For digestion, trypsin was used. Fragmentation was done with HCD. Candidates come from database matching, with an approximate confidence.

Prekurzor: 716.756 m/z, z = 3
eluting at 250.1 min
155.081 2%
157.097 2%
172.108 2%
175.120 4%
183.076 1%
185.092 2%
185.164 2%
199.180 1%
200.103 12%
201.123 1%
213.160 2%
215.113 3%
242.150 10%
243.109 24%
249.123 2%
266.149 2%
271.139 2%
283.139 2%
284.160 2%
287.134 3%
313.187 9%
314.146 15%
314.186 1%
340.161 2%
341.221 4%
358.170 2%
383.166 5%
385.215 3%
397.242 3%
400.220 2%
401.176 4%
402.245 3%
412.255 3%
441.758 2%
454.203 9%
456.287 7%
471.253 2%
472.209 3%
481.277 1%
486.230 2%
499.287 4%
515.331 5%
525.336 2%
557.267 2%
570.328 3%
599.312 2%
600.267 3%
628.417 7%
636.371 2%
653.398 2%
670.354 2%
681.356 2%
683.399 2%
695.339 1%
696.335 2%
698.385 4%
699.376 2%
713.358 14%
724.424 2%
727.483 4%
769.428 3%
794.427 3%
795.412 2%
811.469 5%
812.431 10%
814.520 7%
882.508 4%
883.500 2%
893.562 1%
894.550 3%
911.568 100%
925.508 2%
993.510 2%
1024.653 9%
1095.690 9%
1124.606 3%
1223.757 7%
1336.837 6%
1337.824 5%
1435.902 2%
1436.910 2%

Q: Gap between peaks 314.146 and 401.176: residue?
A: Gap of 87.030 observed, consistent with residue mass 87.032 for serine (S).

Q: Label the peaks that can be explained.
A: 175.12 [y1] | 402.25 [y3] | 515.33 [y4] | 628.42 [y5] | 727.48 [y6] | 814.52 [y7] | 911.57 [y8] | 456.29 [y8^2] | 1024.65 [y9] | 1095.69 [y10] | 1223.76 [y11] | 1336.84 [y12] | 1435.90 [y13] | 243.11 [b2] | 314.15 [b3] | 401.18 [b4] | 472.21 [b5] | 600.27 [b6] | 713.36 [b7] | 812.43 [b8] | 925.51 [b9] | 1124.61 [b11] | 385.22 [y3-17] | 893.56 [y8-18] | 894.55 [y8-17] | 383.17 [b4-18] | 454.20 [b5-18] | 695.34 [b7-18] | 696.34 [b7-17] | 215.11 [a2] | 157.10 [internal PS-28] | 172.11 [internal QA-28] | 185.09 [internal PS] | 185.16 [internal LV-28] | 200.10 [internal QA] | 213.16 [internal LV] | 242.15 [internal QL] | 266.15 [internal PSV-18] | 284.16 [internal PSV] | 287.13 [internal QAS] | 313.19 [internal AQL] | 341.22 [internal QLV] | 358.17 [internal QASA] | 397.24 [internal LPSV] | 400.22 [internal SAQL] | 412.26 [internal AQLV] | 1436.91 [y13 isotope]

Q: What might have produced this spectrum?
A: (+43.01)-AQASAQLVIQALPSVLINIR [99%]

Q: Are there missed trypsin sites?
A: Missed cleavages: none.